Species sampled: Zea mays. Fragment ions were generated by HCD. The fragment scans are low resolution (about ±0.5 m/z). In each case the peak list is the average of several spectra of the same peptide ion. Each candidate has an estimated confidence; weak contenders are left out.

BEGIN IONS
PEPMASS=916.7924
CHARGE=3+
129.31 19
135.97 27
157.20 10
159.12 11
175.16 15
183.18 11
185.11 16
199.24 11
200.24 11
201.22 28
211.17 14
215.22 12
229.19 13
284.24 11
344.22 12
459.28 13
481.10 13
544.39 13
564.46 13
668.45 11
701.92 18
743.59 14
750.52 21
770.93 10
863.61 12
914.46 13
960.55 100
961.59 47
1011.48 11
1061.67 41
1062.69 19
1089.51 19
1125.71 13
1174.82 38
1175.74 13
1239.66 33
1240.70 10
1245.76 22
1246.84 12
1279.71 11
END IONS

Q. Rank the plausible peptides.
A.
* DIDDLPRNDANYTALTPLWFLER (99%)

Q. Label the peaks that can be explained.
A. 157.20 is y1-H2O; 159.12 is imm(W); 175.16 is y1; 201.22 is a2; 211.17 is b2-H2O; 229.19 is b2; 344.22 is b3; 459.28 is b4; 481.10 is y7 2+; 544.39 is a5; 564.46 is y4; 701.92 is b12 2+; 743.59 is b13-H2O 2+; 750.52 is y5; 863.61 is y6; 960.55 is y7; 961.59 is y7 isotope; 1061.67 is y8; 1062.69 is y8 isotope; 1089.51 is y18 2+; 1125.71 is b10; 1174.82 is y9; 1175.74 is y9 isotope; 1239.66 is b11; 1240.70 is b11 isotope; 1245.76 is y10; 1246.84 is y10 isotope

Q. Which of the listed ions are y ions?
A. y1, y4, y5, y6, y7, y8, y9, y10 and y18.